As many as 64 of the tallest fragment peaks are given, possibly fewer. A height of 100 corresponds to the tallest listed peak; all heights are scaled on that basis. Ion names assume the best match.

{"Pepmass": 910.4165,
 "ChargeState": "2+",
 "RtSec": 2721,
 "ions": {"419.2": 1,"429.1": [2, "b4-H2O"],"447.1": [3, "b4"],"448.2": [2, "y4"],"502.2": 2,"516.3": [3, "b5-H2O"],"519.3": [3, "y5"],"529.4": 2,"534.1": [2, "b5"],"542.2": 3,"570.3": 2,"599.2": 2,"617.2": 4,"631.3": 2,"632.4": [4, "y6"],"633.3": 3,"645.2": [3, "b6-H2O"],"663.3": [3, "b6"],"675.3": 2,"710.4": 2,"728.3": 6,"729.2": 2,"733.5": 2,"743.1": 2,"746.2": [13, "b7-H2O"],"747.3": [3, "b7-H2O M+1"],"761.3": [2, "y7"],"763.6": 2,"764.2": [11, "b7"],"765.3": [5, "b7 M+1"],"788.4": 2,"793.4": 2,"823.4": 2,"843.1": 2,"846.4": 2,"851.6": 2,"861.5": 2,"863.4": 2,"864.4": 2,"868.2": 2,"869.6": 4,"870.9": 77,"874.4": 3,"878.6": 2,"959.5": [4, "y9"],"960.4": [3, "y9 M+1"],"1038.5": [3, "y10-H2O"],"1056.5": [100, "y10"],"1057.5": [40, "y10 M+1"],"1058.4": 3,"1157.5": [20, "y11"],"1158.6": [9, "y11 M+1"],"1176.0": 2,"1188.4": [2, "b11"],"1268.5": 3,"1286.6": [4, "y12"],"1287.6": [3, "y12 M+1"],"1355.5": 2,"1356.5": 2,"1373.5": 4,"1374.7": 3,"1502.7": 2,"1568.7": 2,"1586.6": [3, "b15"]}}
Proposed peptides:
1. MADESETPPTELADVSK 99%
Formula: C75H122N18O32S
Bond coverage: 10 of 16
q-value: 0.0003
Order not fixed by the main ion series: M1-E4, P9-T10, D14-V15, S16-K17

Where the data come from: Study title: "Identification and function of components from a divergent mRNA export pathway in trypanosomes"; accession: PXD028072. Organism of origin: Trypanosoma cruzi Dm28c. Recorded for this sample: strain: Dm28c; treatment: pull-down bait TcSub2. The digestion used trypsin. What were the spectra measured on? LTQ Orbitrap XL ETD. Fragment tolerance: 0.5 m/z.